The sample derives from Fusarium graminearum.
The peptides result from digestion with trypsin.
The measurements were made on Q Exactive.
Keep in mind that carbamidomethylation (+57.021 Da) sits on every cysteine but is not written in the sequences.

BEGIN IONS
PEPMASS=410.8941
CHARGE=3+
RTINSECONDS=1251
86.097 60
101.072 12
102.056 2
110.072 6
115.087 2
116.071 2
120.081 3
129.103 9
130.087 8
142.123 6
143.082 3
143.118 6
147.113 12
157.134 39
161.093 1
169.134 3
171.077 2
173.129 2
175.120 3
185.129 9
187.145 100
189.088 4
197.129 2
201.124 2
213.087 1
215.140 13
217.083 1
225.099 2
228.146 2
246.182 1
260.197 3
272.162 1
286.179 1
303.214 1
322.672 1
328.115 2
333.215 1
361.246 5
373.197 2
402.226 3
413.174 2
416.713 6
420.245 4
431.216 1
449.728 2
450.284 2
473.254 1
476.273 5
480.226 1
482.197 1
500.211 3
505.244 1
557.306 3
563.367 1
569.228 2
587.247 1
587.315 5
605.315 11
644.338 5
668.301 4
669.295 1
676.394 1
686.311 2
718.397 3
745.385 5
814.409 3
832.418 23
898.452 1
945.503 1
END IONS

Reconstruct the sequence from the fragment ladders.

Neutral precursor mass: 1229.660 Da, from m/z 410.8941 at charge 3+.

With water plus a proton (19.018) as the starting point, the y ladder from the C-terminus reads:
y1 147.113: +128.095 = K
y2 246.182: +99.069 = V
y3 333.215: +87.033 = S
y4 420.245: +87.030 = S
y5 557.306: +137.061 = H
y6 644.338: +87.032 = S
y7 745.385: +101.047 = T
y8 832.418: +87.033 = S
y9 945.503: +113.085 = L/I
From the end of the y ladder to the whole peptide (MH+): 285.16 = a gap that fits V + W (order open)

b ions read from the N-terminal end; the starting point is a proton (1.007):
b2 215.140: +214.133 = a gap that fits L/I + T (order open)
b3 286.179: +71.039 = A

These singly charged ions give only part of the sequence: <gap 214.133>ALSTSHSSVK. L is written for L/I.

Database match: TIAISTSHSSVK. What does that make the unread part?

TI weighs 214.132, for the gap of 214.133.
Total: 1229.662 Da calculated, 1229.660 Da from the precursor.

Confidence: 99%
Peaks accounted for:
y1 147.113
y2 246.182
y3 333.215
y4 420.245
y5 557.306
y6 644.338
y6^2 322.672
y7 745.385
y7^2 373.197
y8 832.418
y8^2 416.713
y9 945.503
y9^2 473.254
b2 215.140
b3 286.179
y1-H2O 129.103
y1-NH3 130.087
y8-H2O 814.409
b2-H2O 197.129
a2 187.145
int. IA-CO 157.134
int. ST-CO 161.093
int. ST-H2O 171.077
int. IS-CO 173.129
int. IA 185.129
int. ST 189.088
int. IS 201.124
int. SH 225.099
int. AIS 272.162
imm. L/I 86.097
imm. H 110.072